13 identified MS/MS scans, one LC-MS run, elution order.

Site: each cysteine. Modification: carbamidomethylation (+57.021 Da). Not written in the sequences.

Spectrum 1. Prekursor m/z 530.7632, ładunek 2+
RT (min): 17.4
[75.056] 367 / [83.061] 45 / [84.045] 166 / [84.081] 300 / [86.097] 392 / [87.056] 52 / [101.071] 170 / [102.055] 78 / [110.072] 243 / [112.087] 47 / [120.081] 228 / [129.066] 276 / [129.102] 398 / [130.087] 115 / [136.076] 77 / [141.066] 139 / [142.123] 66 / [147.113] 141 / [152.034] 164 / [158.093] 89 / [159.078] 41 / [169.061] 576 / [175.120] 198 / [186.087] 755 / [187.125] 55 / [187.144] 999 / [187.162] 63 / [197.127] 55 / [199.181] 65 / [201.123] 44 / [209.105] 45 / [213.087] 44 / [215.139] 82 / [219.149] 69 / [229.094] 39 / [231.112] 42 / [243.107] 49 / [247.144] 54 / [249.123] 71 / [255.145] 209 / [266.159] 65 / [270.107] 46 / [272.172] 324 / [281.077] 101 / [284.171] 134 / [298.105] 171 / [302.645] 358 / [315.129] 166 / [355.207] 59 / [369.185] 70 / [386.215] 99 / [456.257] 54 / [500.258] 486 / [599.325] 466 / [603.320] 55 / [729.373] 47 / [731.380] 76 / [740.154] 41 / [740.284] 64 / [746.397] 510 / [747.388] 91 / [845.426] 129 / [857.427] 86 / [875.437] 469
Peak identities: E-H2O immonium (84.05); N immonium (87.06); Q immonium (101.07); E immonium (102.06); R-NH3 immonium (112.09); F immonium (120.08); a2 (158.09); b2-NH3 (169.06); y1 (175.12); b2 (186.09); internal FV-CO (219.15); internal NN (229.09); internal FV (247.14); y2-NH3 (255.15); y2 (272.17); b3-NH3 (298.11); b3 (315.13); y3-NH3 (369.19); y3 (386.22); y4 (500.26); y5 (599.33); y6-NH3 (729.37); y6 (746.40); y7-H2O (857.43); y7 (875.44)
Ranking:
* GQEFVNNPR, probability 99%
Explained intensity: 50%
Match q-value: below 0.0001
Protein: Phosphatidylinositol-3-phosphatase SAC1 (EmuJ_001151400, A0A068YNK7)
Organism: Echinococcus multilocularis
Order not fixed by the main ion series: G1-Q2

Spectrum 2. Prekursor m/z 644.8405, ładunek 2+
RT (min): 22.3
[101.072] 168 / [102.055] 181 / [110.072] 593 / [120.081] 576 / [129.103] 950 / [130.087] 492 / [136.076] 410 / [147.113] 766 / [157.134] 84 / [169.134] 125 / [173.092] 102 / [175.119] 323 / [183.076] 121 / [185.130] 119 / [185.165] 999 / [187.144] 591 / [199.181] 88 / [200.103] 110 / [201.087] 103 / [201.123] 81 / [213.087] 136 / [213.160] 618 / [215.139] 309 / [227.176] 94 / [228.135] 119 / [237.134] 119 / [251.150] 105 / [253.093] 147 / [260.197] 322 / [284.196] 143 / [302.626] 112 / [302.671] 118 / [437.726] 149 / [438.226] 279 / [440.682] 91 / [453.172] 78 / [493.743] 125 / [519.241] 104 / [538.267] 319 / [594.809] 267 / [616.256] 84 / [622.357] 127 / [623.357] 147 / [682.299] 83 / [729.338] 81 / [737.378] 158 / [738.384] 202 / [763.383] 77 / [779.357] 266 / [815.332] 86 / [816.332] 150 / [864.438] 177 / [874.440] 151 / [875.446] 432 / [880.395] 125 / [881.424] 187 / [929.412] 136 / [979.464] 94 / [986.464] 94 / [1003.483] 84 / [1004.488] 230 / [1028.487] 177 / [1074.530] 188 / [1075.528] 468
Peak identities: Q immonium (101.07); y1-H2O (129.10); y1-NH3 (130.09); y1 (147.11); a2 (187.14); b2 (215.14); y2 (260.20); y8(2+) (438.23); y9-NH3(2+) (493.74); y8 (875.45); y9-NH3 (986.46); y9 (1003.48); y10 (1074.53)
Ranking:
* TLAQNCGANVLK, probability 90%
Explained intensity: 33%
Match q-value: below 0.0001
Protein: T-complex protein 1 subunit gamma (EmuJ_000872100, A0A068YCU0)
Organism: Echinococcus multilocularis
Order not fixed by the main ion series: T1-L2, N5-V10

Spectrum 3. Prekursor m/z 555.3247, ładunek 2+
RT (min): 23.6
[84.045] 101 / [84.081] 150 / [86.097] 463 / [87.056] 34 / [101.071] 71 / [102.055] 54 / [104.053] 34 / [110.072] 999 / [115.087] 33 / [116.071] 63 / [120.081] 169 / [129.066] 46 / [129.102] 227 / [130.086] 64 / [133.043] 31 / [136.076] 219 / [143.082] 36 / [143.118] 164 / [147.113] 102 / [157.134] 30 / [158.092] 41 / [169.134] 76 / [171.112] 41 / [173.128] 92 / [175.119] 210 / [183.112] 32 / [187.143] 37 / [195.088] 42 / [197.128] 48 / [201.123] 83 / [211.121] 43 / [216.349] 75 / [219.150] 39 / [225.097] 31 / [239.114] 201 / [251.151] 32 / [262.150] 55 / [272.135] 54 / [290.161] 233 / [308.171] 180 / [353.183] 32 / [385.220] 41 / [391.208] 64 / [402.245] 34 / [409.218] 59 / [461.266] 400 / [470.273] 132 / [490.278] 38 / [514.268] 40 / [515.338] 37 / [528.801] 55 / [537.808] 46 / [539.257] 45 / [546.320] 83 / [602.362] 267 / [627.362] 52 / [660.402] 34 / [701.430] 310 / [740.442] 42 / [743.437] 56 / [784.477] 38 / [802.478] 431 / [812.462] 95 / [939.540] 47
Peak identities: L/I immonium (86.10); N immonium (87.06); H immonium (110.07); a2 (143.12); y1-NH3 (158.09); b2 (171.11); internal TV-CO (173.13); y1 (175.12); internal TV-H2O (183.11); internal TV (201.12); internal HT-CO (211.12); internal HT (239.11); internal IH (251.15); y2-NH3 (272.14); b3-H2O (290.16); b3 (308.17); y3-NH3 (385.22); b4-H2O (391.21); y3 (402.25); b4 (409.22); y8-H2O(2+) (461.27); y8(2+) (470.27); b5-H2O (490.28); p-H2O(2+) (546.32); y5 (602.36); y6 (701.43); y7 (802.48); y8 (939.54)
Ranking:
* GIHTVSILNR, probability 99%
Explained intensity: 67%
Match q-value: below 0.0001
Protein: Filamin (EmuJ_000859700, A0A068YFL8)
Organism: Echinococcus multilocularis
Order not fixed by the main ion series: G1-I2, S6-I7, L8-N9

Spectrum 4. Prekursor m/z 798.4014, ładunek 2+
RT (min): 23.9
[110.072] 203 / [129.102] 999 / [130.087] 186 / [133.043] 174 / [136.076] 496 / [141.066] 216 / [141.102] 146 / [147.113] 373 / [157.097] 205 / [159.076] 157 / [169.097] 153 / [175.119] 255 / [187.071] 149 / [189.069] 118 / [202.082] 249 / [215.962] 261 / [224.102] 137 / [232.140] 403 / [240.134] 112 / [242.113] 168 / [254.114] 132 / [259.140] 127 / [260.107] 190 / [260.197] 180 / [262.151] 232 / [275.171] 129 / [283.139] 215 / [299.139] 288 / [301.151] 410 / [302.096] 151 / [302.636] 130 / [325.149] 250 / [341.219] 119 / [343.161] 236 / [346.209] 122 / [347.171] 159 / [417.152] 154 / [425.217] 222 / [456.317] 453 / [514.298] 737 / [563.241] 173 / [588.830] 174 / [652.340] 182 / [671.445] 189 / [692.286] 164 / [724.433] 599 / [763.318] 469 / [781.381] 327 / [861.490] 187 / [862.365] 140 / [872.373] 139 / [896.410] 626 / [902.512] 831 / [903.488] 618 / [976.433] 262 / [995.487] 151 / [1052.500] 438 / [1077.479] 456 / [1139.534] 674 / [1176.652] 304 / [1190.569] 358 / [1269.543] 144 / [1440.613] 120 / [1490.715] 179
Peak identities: H immonium (110.07); y1-H2O (129.10); y1-NH3 (130.09); C(cam) immonium (133.04); b2-H2O (141.07); y1 (147.11); b2 (159.08); internal PAA (240.13); b3-H2O (242.11); y3 (275.17); y4 (346.21); y6 (514.30); y12(2+) (588.83); y8 (724.43); y9 (861.49); b8 (872.37); y12 (1176.65)
Ranking:
* GTTCPFAHPIPAAGAK, probability 99%
Explained intensity: 28%
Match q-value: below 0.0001
Protein: Zinc finger CCCH domain-containing protein 14 (EmuJ_000772600, A0A068YD64)
Organism: Echinococcus multilocularis
Order not fixed by the main ion series: G1-T2, T3-C4, P5-A7, P9-I10, P11-A12, G14-A15

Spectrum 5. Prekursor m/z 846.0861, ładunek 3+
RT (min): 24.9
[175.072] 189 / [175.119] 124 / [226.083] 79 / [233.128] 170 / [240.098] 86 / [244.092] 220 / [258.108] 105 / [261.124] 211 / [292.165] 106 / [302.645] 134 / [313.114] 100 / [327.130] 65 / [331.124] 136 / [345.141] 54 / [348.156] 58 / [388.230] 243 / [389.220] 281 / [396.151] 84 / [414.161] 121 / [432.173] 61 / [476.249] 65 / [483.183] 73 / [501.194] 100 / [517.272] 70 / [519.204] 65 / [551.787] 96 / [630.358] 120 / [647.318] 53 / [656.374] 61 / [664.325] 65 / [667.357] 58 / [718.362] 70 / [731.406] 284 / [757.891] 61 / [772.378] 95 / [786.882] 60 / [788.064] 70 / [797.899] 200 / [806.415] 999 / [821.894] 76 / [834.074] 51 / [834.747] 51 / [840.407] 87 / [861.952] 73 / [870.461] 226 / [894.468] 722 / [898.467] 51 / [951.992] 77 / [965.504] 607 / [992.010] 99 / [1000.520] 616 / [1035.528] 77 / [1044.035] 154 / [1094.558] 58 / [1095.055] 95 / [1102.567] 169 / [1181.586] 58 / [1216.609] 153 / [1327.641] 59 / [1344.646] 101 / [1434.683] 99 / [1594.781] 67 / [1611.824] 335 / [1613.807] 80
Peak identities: b2 (175.07); y1 (175.12); internal PY-CO (233.13); b3-H2O (244.09); internal PY (261.12); internal YK (292.17); b4-H2O (331.12); internal SPY (348.16); y4 (388.23); internal PYK (389.22); b5-H2O (432.17); internal SPYK (476.25); y5 (517.27); b6-H2O (519.20); y10(2+) (551.79); y6 (630.36); internal PYKPGI (656.37); y12-NH3(2+) (664.33); y7 (731.41); y14(2+) (757.89); y22(3+) (788.06); y15-NH3(2+) (797.90); y15(2+) (806.42); b16(2+) (821.89); p-NH3(3+) (840.41); y16-NH3(2+) (861.95); y16(2+) (870.46); y8 (894.47); y17(2+) (951.99); y9 (965.50); y18-NH3(2+) (992.01); y18(2+) (1000.52); y19-NH3(2+) (1035.53); y19(2+) (1044.04); y20(2+) (1094.56); y20(2+)+i (1095.06); y10 (1102.57); y11 (1216.61); y12-NH3 (1327.64); b14 (1434.68); y15-NH3 (1594.78); y15 (1611.82)
Ranking:
* SSSSTSPYKPGIQNHAYTLEGGVR, probability 99%
Explained intensity: 82%
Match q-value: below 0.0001
Protein: long-chain-fatty-acid--CoA ligase (EmuJ_000078800, A0A087VXW2)
Organism: Echinococcus multilocularis
Order not fixed by the main ion series: G11-Q13, G21-V23

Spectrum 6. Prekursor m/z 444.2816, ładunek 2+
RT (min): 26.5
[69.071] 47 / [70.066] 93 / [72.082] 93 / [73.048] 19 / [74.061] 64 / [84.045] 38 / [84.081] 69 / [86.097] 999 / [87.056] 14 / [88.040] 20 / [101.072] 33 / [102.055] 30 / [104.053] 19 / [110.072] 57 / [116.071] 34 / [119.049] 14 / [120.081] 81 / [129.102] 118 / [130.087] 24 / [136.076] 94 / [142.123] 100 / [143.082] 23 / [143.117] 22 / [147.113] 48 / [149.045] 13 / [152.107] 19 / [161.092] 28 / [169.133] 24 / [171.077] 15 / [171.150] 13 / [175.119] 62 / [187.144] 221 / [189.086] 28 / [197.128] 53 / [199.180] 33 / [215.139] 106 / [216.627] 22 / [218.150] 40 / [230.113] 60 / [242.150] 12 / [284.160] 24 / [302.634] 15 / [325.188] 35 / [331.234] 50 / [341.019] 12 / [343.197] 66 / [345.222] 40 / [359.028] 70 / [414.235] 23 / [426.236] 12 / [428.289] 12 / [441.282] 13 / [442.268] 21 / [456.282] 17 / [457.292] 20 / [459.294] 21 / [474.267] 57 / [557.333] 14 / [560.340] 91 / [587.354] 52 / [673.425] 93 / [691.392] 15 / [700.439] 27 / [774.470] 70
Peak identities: T immonium (74.06); Q-NH3 immonium (84.05); K-NH3 immonium (84.08); L/I immonium (86.10); Q immonium (101.07); y1-H2O (129.10); y1-NH3 (130.09); y1 (147.11); a2 (187.14); b2-H2O (197.13); b2 (215.14); y2 (218.15); internal TQ (230.11); internal QL (242.15); internal ITQ-H2O (325.19); y3 (331.23); internal ITQ (343.20); internal TQLA (414.24); y4-H2O (441.28); y4-NH3 (442.27); internal ITQL (456.28); y4 (459.29); b5 (557.33); y5 (560.34); y6 (673.43); y7 (774.47)
Ranking:
* ITITQLAK, probability 99%
Explained intensity: 64%
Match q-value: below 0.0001
Protein: Expressed conserved protein (EmuJ_000470500, A0A068Y2Z9)
Organism: Echinococcus multilocularis
Order not fixed by the main ion series: none

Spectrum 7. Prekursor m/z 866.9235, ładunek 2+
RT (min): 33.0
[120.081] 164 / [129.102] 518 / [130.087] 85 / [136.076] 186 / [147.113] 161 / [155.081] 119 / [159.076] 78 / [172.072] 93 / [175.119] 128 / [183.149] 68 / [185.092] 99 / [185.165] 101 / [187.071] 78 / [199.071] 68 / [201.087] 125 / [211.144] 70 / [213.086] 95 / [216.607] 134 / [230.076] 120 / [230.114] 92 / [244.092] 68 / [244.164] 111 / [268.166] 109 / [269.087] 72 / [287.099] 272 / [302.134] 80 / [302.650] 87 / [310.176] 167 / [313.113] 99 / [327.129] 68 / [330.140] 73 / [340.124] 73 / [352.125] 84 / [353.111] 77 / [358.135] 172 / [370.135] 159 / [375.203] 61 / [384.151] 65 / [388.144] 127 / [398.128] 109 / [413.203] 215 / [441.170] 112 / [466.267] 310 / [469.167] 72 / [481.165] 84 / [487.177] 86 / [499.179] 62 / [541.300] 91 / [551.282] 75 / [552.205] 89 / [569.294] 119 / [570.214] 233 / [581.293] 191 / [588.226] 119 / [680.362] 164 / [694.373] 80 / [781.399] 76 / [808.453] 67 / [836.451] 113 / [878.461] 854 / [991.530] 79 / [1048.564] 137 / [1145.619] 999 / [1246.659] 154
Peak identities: y1-H2O (129.10); y1-NH3 (130.09); Y immonium (136.08); y1 (147.11); internal PG (155.08); internal DA-CO (159.08); b3 (172.07); internal LP-CO (183.15); internal PS (185.09); internal DA (187.07); internal AE (201.09); internal LP (211.14); internal GGD (230.08); internal GDA (244.09); internal PGL (268.17); b4-H2O (269.09); b4 (287.10); internal AET (302.13); y2 (310.18); a5 (330.14); b5-H2O (340.12); b5 (358.14); internal PSID (413.20); y4 (466.27); b6-H2O (469.17); b6 (487.18); internal PSIDGV (569.29); b7-H2O (570.21); y5 (581.29); b7 (588.23); y6 (694.37); y7 (781.40); y8 (878.46); y10 (1048.56); y11 (1145.62); y12 (1246.66)
Ranking:
* GGGDAETPGLPSIDGVYK, probability 99%
Explained intensity: 70%
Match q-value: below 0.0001
Protein: N acetylated alpha linked acidic dipeptidase 2 (EmuJ_000908900, A0A068YGH7)
Organism: Echinococcus multilocularis
Order not fixed by the main ion series: G9-L10, G15-V16

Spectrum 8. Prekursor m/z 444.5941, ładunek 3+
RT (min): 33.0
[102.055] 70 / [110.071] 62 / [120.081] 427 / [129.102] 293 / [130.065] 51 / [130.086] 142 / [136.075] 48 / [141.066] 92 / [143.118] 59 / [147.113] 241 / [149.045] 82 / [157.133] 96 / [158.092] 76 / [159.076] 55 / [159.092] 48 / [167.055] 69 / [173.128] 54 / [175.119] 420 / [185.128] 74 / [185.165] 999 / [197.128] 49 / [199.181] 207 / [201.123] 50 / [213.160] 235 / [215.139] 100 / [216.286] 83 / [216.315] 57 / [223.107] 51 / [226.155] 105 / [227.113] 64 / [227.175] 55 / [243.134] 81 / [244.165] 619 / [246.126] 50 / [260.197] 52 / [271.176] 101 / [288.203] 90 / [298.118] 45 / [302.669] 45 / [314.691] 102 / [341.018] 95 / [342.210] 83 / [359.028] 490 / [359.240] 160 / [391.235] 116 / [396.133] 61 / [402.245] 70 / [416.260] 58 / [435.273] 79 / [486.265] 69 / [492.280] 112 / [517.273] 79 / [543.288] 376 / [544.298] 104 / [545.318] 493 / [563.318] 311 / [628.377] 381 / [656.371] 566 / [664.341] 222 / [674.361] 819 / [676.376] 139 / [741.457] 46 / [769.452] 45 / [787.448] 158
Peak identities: E immonium (102.06); F immonium (120.08); y1-H2O (129.10); y1-NH3 (130.09); y1 (147.11); y2-H2O (226.16); b2-NH3 (227.11); y2 (244.17); y3 (391.24); b4 (486.27); y4 (492.28); b5 (543.29); y5 (563.32); a6 (628.38); b6 (656.37); a7 (741.46); b7 (769.45)
Ranking:
* SRIEGLIATFPK, probability 99%
Explained intensity: 37%
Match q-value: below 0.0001
Protein: Coatomer subunit delta (EmuJ_000345100, A0A068XZU5)
Organism: Echinococcus multilocularis
Order not fixed by the main ion series: S1-E4
Likely interfering peptide: VIEWALR/2 at m/z 443.76, with y1 (175.12); b2 (213.16); y2 (288.20); y3 (359.24); y4 (545.32); y5 (674.36); y6 (787.45)

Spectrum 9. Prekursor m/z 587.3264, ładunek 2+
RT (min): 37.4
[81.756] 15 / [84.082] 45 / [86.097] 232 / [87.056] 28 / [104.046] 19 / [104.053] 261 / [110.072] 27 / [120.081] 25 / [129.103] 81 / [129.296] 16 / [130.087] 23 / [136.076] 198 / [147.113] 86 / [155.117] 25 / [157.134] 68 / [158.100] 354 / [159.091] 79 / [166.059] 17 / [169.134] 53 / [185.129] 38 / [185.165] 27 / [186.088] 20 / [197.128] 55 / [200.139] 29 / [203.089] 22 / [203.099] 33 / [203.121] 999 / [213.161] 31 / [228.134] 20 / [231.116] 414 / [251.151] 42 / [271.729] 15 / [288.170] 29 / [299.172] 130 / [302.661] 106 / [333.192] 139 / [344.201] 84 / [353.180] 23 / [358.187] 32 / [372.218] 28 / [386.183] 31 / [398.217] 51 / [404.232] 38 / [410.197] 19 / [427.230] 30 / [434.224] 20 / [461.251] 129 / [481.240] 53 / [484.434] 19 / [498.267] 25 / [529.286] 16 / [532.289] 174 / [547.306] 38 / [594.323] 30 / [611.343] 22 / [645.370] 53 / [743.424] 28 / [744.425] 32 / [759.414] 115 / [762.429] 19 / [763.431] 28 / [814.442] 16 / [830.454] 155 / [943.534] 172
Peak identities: K-NH3 immonium (84.08); L/I immonium (86.10); N immonium (87.06); M immonium (104.05); y1-H2O (129.10); y1-NH3 (130.09); y1 (147.11); internal LA-CO (157.13); W immonium (159.09); internal LA (185.13); internal VL-CO (185.17); internal AN (186.09); internal NI-CO (200.14); a2 (203.12); internal VL (213.16); internal NI (228.13); b2 (231.12); internal LAN (299.17); y2 (333.19); b3 (344.20); internal AGAW (386.18); y3 (404.23); y4 (461.25); b5 (529.29); y5 (532.29); y6 (645.37); y7 (759.41); y8 (830.45); y9 (943.53)
Ranking:
* MVLANIAGAWK, probability 99%
Explained intensity: 70%
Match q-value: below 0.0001
Protein: Alpha-1,4 glucan phosphorylase (EmuJ_000501600, A0A068Y3L6)
Organism: Echinococcus multilocularis
Order not fixed by the main ion series: M1-V2
Likely interfering peptide: IHFPLATYAPVISAEK/3 at m/z 586.33, with b2 (251.15); b3 (398.22); y4 (434.22); y5 (547.31); y7 (743.42)

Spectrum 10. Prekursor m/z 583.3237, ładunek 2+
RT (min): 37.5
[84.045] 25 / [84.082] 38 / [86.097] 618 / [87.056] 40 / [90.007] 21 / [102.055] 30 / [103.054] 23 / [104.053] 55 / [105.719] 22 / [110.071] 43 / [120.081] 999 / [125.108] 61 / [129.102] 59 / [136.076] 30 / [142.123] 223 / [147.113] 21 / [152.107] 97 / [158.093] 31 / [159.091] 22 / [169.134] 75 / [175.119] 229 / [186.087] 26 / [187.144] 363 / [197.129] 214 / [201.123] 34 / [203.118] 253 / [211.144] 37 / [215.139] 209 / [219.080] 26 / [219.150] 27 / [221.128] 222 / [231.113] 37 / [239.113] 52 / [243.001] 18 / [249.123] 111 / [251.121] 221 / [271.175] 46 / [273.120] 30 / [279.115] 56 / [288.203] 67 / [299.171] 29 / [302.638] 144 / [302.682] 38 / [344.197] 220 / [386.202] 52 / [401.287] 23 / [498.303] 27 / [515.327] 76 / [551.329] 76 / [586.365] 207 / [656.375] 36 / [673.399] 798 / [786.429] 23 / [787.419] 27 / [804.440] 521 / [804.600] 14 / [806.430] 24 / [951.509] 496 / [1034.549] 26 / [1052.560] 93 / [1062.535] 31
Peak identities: L/I immonium (86.10); N immonium (87.06); M immonium (104.05); F immonium (120.08); y1-NH3 (158.09); y1 (175.12); internal AN (186.09); a2 (187.14); b2-H2O (197.13); b2 (215.14); internal MS (219.08); internal TF-CO (221.13); internal TF-H2O (231.11); internal TF (249.12); internal FM-CO (251.12); y2-NH3 (271.18); internal SAN (273.12); internal FM (279.12); y2 (288.20); internal ANL (299.17); b3-H2O (344.20); internal SANL (386.20); y3 (401.29); y4-NH3 (498.30); y4 (515.33); y5 (586.37); y6-NH3 (656.38); y6 (673.40); y7-H2O (786.43); y7-NH3 (787.42); y7 (804.44); y8 (951.51); y9-H2O (1034.55); y9 (1052.56)
Ranking:
* LTFMSANLLR, probability 99%
Explained intensity: 80%
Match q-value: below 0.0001
Protein: Eukaryotic translation elongation factor 1 (EmuJ_000113800, A0A087VYS3)
Organism: Echinococcus multilocularis
Order not fixed by the main ion series: none

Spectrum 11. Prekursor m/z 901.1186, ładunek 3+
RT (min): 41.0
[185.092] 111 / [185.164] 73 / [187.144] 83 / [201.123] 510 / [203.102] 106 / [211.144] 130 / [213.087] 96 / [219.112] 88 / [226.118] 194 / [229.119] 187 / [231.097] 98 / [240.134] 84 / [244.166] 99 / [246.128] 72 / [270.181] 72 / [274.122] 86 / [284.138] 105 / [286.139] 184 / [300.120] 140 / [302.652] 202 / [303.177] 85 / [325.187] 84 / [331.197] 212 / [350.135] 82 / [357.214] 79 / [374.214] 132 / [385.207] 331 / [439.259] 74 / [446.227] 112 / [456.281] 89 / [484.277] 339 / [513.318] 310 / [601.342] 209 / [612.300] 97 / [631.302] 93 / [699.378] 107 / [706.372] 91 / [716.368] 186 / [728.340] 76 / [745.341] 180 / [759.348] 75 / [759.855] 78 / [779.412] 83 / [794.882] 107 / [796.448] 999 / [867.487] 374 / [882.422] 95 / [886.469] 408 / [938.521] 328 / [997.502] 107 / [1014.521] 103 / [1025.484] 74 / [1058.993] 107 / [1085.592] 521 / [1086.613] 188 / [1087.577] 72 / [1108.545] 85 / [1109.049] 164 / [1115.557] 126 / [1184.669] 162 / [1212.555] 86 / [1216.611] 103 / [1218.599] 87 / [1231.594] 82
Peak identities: a2 (201.12); b2 (229.12); internal AAP (240.13); y5 (513.32); b13(2+) (759.35); b13(2+)+i (759.86); y7-NH3 (779.41); y7 (796.45); y8 (867.49); b15(2+) (882.42); y9 (938.52); y18(2+) (1014.52); y10 (1085.59); y11 (1184.67)
Ranking:
* DLSDDKRVEEGCLVFAAPWPGIAR, probability 90%
Explained intensity: 38%
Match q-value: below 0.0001
Protein: Acetyl-coenzyme A synthetase (EmuJ_000817300, A0A068YEE1)
Organism: Echinococcus multilocularis
Order not fixed by the main ion series: D1-L2, S3-K6, R7-L13, P18-W19, P20-R24

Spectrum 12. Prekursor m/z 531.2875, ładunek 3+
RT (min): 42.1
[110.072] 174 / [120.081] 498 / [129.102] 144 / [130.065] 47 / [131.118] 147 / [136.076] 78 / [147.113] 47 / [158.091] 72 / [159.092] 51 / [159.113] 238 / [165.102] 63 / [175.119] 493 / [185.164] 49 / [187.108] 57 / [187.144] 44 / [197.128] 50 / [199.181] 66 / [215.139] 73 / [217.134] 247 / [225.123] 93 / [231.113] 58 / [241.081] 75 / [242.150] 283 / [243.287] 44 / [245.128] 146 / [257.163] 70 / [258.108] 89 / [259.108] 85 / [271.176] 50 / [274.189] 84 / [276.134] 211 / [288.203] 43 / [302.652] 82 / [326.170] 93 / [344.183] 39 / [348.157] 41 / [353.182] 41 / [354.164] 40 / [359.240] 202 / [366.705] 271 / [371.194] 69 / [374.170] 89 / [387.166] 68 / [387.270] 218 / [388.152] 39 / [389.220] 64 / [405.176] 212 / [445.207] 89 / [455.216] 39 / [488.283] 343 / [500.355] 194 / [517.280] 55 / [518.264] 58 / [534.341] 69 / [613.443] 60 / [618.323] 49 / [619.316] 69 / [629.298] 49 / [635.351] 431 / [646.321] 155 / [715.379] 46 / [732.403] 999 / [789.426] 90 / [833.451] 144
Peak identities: F immonium (120.08); y1-NH3 (158.09); y1 (175.12); internal IT-CO (187.14); internal IT-H2O (197.13); internal IT (215.14); internal PF-CO (217.13); b2-NH3 (225.12); b2 (242.15); internal PF (245.13); internal QE (258.11); y2-NH3 (271.18); internal QF (276.13); y2 (288.20); internal EIT-H2O (326.17); internal EIT (344.18); internal FEA (348.16); internal QEI-H2O (353.18); y3 (359.24); y6(2+) (366.71); internal QEI (371.19); internal PFE (374.17); internal FQE-H2O (387.17); b3 (389.22); internal FQE (405.18); internal PFEA (445.21); y4 (488.28); b4 (517.28); internal FQEI (518.26); y5-NH3 (618.32); b5-NH3 (629.30); y5 (635.35); b5 (646.32); y6-NH3 (715.38); y6 (732.40); y7 (833.45)
Ranking:
* LQFQEITPFEALR, probability 99%
Explained intensity: 71%
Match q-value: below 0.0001
Protein: Fatty acid amide hydrolase 1 (EmuJ_000743700, A0A068YC55)
Organism: Echinococcus multilocularis
Order not fixed by the main ion series: L1-Q2

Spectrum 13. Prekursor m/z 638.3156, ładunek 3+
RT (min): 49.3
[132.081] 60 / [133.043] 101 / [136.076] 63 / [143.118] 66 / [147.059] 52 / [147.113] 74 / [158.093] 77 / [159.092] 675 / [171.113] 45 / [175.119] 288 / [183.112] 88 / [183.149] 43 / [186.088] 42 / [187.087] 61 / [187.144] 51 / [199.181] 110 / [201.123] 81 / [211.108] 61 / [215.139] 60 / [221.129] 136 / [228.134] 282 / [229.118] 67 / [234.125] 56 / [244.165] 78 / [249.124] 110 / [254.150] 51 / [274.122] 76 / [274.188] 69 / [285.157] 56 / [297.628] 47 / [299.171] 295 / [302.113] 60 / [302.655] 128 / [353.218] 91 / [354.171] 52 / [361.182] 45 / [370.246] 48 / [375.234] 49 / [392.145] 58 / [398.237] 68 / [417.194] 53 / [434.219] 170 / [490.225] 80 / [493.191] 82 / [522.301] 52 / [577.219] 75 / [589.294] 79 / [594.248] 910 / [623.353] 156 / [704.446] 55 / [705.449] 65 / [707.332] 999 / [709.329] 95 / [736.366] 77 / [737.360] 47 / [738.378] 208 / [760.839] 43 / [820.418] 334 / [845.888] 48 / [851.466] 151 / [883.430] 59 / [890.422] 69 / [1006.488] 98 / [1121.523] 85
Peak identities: y1-NH3 (158.09); y1 (175.12); a2 (201.12); b2-H2O (211.11); b2 (229.12); y6-NH3(2+) (361.18); y3 (375.23); y4 (522.30); y5 (623.35); y6 (738.38); y7 (851.47)
Ranking:
* IDNDFDQTLLDTFLSR, probability 90%
Explained intensity: 15%
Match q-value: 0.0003
Protein: Dynein heavy chain, cytoplasmic (EmuJ_000832000, A0A068YEE3)
Organism: Echinococcus multilocularis
Order not fixed by the main ion series: I1-D2, N3-L9, L14-S15

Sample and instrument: The origin of the sample is Echinococcus multilocularis. The study characterises the proteome of in vitro grown Echinococcus multilocularis metacestodes, comparing vesicle tissue, vesicle fluid and conditioned culture medium, plus vesicle fluid from infected mice, and uses targeted proteomics to follow uptake of HA-tagged antigen B subunits. Conditions of this sample: material: metacestode vesicle tissue; method: nanoLC C18, Q Exactive, data-dependent label-free. The protein sample was treated with trypsin for digestion. Fragmented by HCD.